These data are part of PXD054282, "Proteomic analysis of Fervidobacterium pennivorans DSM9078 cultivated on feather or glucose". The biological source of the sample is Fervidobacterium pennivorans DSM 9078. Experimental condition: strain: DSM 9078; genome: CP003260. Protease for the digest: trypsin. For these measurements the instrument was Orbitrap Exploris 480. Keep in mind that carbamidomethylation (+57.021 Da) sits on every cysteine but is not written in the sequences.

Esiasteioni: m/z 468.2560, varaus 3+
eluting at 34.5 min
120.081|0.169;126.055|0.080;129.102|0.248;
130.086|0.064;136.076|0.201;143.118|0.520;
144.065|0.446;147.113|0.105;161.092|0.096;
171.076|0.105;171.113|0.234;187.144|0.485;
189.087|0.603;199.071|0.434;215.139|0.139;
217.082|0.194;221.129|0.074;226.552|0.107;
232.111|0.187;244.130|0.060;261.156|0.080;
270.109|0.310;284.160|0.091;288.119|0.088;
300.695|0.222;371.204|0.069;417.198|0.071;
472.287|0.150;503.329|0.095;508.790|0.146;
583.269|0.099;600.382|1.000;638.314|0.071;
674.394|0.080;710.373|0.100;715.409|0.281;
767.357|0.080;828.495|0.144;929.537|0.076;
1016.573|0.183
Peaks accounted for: y1-H2O at 129.10 | y1-NH3 at 130.09 | internal AV-CO at 143.12 | y1 at 147.11 | internal AV at 171.11 | internal TL-CO at 187.14 | a2 at 189.09 | b2-H2O at 199.07 | internal TL at 215.14 | b2 at 217.08 | b3-H2O at 270.11 | b3 at 288.12 | y5++ at 300.70 | internal STLD at 417.20 | y4 at 503.33 | y9++ at 508.79 | y5 at 600.38 | y6 at 715.41 | y7 at 828.50 | y8 at 929.54 | y9 at 1016.57
Call: DTAVSTLDPTVRK (confidence 99%)
Formula: C59H103N17O22; Calculated mass: 1401.7464 Da; Precursor mass error: -0.1 ppm; Backbone bonds with an ion: 9 of 12; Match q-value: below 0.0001; Protein: ABC-type dipeptide transport system, periplasmic component (Ferpe_0409, H9UAK6); Protein positions: 494-506; Taxon: Fervidobacterium pennivorans; Precursor neutral mass: 1401.746 Da; Stretches of unproven order: D1-T2, T10-R12